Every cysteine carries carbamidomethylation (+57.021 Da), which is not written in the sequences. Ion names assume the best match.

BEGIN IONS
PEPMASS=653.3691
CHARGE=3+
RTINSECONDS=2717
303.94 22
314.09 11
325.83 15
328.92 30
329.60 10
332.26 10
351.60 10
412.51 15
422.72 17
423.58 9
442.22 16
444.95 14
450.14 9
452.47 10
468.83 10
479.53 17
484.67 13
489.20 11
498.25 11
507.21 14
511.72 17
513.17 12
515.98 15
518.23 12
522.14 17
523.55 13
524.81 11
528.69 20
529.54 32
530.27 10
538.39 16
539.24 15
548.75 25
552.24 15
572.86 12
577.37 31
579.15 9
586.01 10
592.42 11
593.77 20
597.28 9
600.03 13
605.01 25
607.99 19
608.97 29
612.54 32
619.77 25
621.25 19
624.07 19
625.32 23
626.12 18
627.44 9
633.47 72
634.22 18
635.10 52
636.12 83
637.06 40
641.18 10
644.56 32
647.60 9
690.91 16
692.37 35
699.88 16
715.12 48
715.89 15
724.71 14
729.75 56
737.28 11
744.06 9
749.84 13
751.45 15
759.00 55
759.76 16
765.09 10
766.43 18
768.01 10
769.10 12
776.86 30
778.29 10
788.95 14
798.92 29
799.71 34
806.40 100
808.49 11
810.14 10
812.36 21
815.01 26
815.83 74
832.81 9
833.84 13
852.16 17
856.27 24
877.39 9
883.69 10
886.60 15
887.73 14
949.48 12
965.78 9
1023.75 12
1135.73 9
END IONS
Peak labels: 806.40 -> b15-18(2+), 815.83 -> b15(2+), 759.00 -> y13(2+) or b14(2+), 692.37 -> y6, 529.54 -> y5, 577.37 -> b11(2+), 812.36 -> b8, 852.16 -> y15(2+), 442.22 -> y4 or b5, 647.60 -> p-18(3+)
Matches:
#1 AIADATRLPIMLYSIPGR - almost certain, 99%
Intensity explained: 19%
Cleavages seen: 6 of 17
Observed mass: 1957.085 Da
Residues whose order the peaks leave open: A1-A3, D4-L8, P9-M11, S14-I15, P16-R18

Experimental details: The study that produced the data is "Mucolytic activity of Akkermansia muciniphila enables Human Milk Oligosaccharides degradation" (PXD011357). The biological material was derived from Akkermansia muciniphila ATCC BAA-835. The proteins had been digested by trypsin. Measured on LTQ Orbitrap (CID). MS2 resolution: low (0.5 m/z tolerance).